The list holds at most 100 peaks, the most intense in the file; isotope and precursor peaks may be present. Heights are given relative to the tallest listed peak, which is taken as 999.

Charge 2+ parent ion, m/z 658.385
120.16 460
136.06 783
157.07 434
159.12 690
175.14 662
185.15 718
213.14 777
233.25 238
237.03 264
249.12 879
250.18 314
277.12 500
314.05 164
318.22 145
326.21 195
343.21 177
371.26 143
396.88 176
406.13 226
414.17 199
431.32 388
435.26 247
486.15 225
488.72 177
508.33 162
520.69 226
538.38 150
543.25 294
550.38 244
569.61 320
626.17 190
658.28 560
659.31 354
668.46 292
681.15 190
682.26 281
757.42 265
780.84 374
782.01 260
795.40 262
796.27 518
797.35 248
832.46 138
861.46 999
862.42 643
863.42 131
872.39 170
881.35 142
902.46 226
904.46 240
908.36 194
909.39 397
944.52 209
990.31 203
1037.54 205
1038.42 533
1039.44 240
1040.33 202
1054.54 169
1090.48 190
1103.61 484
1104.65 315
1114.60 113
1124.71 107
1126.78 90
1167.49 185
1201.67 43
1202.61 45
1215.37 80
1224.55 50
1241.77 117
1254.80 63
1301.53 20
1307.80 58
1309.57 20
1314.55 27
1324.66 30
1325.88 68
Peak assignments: [(861.46, "y7"), (213.14, "b2"), (185.15, "a2"), (175.14, "y1"), (862.42, "y7+i"), (1103.61, "y9"), (120.16, "Imm-F"), (157.07, "y1-18"), (431.32, "y7^2"), (1104.65, "y9+i"), (435.26, "y3"), (326.21, "b3"), (318.22, "y5^2"), (881.35, "b8"), (1202.61, "y10")]
Candidates, best first:
1. LVLEPEVTFLR, near certain, 99%
Mods: none; Formula: C62H102N14O17; Calculated mass: 1314.7547 Da; Bonds covered: 7 of 10; Measured neutral mass: 1314.755 Da; Stretches of unproven order: P5-E6, V7-T8, F9-L10

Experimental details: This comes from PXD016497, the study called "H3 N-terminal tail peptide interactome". The sample analysed here came from Xenopus laevis. Sample details: material: egg extract; extract: biotinylated H3.3 N-terminal tail peptide pull-down, streptavidin beads. Proteins were digested with trypsin. Data were collected with HCD fragmentation on Orbitrap Fusion. Low-resolution MS/MS; allow 0.5 m/z on fragment masses.